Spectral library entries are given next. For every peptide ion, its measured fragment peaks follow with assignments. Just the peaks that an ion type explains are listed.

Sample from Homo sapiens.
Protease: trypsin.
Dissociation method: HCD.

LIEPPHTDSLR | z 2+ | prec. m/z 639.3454
MZ=110.072|INT=0.13 "imm. H"
MZ=173.129|INT=0.04 "internal SL-CO"
MZ=175.119|INT=0.21 "y1"
MZ=195.113|INT=0.03 "internal PP"
MZ=199.180|INT=0.77 "a2"
MZ=201.123|INT=0.05 "internal SL"
MZ=207.124|INT=0.03 "internal PH-CO"
MZ=215.139|INT=0.04 "internal IE-CO"
MZ=227.175|INT=0.33 "b2"
MZ=235.118|INT=0.18 "internal PH"
MZ=243.134|INT=0.04 "internal IE"
MZ=355.683|INT=0.39 "y6-H2O^2"
MZ=364.688|INT=0.46 "y6^2"
MZ=375.235|INT=0.39 "y3"
MZ=404.208|INT=0.18 "y7-H2O^2"
MZ=413.214|INT=0.39 "y7^2"
MZ=452.737|INT=0.04 "y8-H2O^2"
MZ=461.740|INT=1.00 "y8^2"
MZ=490.262|INT=0.17 "y4"
MZ=517.259|INT=0.34 "y9-H2O^2"
MZ=573.296|INT=0.04 "y5-H2O"
MZ=591.307|INT=0.32 "y5"
MZ=728.368|INT=0.28 "y6"
MZ=807.414|INT=0.04 "y7-H2O"
MZ=825.417|INT=0.53 "y7"
MZ=904.464|INT=0.04 "y8-H2O"
MZ=922.471|INT=0.82 "y8"
MZ=1034.499|INT=0.04 "y9-NH3"
MZ=1051.510|INT=0.15 "y9"
Match confidence: 99%